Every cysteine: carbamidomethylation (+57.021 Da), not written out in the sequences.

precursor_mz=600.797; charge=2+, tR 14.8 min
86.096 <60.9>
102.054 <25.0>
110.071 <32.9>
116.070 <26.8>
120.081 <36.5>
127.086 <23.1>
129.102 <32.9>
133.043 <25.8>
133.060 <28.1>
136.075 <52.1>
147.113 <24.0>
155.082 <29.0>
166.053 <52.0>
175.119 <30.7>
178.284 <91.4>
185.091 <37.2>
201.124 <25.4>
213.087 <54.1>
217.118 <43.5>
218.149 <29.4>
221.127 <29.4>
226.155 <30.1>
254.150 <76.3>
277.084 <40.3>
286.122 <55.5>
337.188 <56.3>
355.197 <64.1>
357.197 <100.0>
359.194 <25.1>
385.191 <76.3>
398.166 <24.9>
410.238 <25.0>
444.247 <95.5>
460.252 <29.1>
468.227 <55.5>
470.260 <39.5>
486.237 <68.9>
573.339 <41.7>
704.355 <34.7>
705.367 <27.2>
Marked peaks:
y1	147.113
y2	218.149
y4	444.247
y6	704.355
b2	213.087
b4	398.166
y1-H2O	129.102
y2-NH3	201.124
y9-NH3++	486.237
a2	185.091
internal-GVP	254.150
immonium E	102.054
immonium Y	136.075
Rank 1: DPQGVPYPEAK - firm
Mods: none
Explained intensity: 33%
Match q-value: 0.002
Protein match: Heat shock protein 105 kDa (HSPH1, Q92598)
Protein positions: 448-458
Precursor neutral mass: 1199.579 Da
Order taken from the database: D1-P2, Q3-G4, P6-Y7, P8-E9

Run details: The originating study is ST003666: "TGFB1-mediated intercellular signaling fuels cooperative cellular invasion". Species: Homo sapiens. Sample conditions: material: conditioned medium; strain: follower subpopulation. Digestion protease: trypsin. Mass spectrometer Thermo Orbitrap Fusion Lumos Tribrid, fragmentation HCD.